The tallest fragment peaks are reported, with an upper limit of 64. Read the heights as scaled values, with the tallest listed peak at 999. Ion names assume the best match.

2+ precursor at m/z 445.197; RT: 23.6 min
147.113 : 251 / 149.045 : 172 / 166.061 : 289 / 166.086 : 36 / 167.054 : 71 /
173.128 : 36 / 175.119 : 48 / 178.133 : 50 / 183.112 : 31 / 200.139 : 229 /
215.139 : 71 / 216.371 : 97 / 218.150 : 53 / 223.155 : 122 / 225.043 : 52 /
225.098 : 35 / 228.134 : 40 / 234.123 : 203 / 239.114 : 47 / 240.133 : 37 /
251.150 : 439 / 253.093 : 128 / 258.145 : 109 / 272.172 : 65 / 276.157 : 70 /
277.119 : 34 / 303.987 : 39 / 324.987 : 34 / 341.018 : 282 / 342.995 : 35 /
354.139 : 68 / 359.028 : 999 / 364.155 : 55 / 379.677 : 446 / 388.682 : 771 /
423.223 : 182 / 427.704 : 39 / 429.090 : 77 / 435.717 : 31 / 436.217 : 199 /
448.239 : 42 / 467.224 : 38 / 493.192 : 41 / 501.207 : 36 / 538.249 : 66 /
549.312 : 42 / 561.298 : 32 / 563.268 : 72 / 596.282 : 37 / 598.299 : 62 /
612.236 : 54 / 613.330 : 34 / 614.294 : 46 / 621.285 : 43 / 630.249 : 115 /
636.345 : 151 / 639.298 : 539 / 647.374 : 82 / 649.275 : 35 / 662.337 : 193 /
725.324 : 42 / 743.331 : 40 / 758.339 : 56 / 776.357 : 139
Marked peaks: {"175.119": "y1 +R", "272.172": "y2 +P", "598.299": "y4 +YY"}
Rank 1: GSM[Oxidation]YYPR
Estimated confidence: highly likely
PTMs: oxidation on M3
Formula: C39H56N10O12S
Calculated mass: 888.3800 Da
Explained intensity: 2%
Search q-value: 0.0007
Likely also present: IHTDFEK (2+), giving y1 147.113, b2 251.150, y2 276.157, y3 423.223, b4 467.224, y4 538.249, b5 614.294, y5 639.298, b6 743.331, y6 776.357

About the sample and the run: Sample species: Bos taurus. Sample conditions: material: hypothalamic arcuate nucleus. enzyme=trypsin. The peptide ions were fragmented by HCD; the mass spectrometer was Q Exactive HF.